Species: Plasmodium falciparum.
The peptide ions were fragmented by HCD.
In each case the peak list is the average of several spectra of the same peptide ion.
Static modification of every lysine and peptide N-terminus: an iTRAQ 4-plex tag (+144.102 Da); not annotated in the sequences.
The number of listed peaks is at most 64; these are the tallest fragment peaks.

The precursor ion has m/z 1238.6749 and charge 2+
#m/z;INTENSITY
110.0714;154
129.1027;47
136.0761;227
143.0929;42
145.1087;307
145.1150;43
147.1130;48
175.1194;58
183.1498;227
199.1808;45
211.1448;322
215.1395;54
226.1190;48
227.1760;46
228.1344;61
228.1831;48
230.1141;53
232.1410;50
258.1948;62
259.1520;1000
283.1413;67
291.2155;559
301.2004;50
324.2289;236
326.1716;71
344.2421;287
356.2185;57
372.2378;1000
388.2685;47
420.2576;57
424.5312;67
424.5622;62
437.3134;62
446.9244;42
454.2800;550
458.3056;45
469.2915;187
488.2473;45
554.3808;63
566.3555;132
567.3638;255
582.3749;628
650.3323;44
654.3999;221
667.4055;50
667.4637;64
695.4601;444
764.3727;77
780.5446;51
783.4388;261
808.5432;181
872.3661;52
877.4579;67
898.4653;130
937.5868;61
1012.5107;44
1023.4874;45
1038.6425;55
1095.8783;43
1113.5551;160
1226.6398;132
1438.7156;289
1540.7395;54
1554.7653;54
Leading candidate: NIPIILETPDITNDESIYK, 99%
PTMs: only the fixed ones
Chemical formula: C106[13C]6H182N24[15N]2O36
Calculated monoisotopic mass: 2475.3352 Da
Peaks accounted for: b1 (259.1520); b2 (372.2378); b4 (582.3749); y1 (291.2155); y2 (454.2800); b5 (695.4601); internal IP (211.1448); whole tag (145.1087); y11 (1438.7156); a2 (344.2421); y5 (783.4388); y3 (567.3638); internal IPI (324.2289); internal IP-28 (183.1498); immonium Y (136.0761); y4 (654.3999); b3 (469.2915); b6 (808.5432); y8 (1113.5551); internal PIILE (566.3555); y9 (1226.6398); y6 (898.4653); internal PDI (326.1716); a5 (667.4637); a4 (554.3808); internal IPII (437.3134); b7 (937.5868); internal ILE (356.2185); b8 (1038.6425); internal IT (215.1395); a6 (780.5446); internal PIILET (667.4055); internal II (227.1760); internal II-28 (199.1808); y7 (1012.5107)